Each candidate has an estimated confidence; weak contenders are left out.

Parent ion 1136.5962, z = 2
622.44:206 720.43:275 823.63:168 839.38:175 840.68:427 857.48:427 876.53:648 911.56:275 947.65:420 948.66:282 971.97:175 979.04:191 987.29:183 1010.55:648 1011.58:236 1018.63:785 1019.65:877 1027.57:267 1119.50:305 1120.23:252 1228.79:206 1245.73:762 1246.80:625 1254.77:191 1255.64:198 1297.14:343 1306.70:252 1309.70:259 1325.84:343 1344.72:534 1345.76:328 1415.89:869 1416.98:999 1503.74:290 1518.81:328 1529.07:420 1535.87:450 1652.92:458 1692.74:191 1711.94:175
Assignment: DALENSNIAVNIAAGVVTSQASK (strong)
Mass error: +3.2 ppm
Matched intensity: 62%
Stretches of unproven order: D1-L3, E4-N7, N11-I12, G15-V16, V17-K23
Identified fragments: 720.43 = y7, 839.38 = b8-H2O, 857.48 = b8, 876.53 = y9, 911.56 = b9-NH3, 947.65 = y10, 948.66 = y10 isotope, 987.29 = y20²⁺, 1010.55 = b10-NH3, 1011.58 = b10-NH3 isotope, 1018.63 = y11, 1027.57 = b10, 1228.79 = y13-NH3, 1245.73 = y13, 1246.80 = y13 isotope, 1254.77 = b12, 1325.84 = b13, 1344.72 = y14, 1345.76 = y14 isotope, 1415.89 = y15, 1529.07 = y16, 1535.87 = b16-NH3, 1711.94 = y18-H2O

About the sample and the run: Species in the dataset: Bathymodiolus thermophilus and Bathymodiolus azoricus. Sample details: material: gill tissue. For digestion, trypsin was used. Fragment m/z values are accurate only to about 0.5.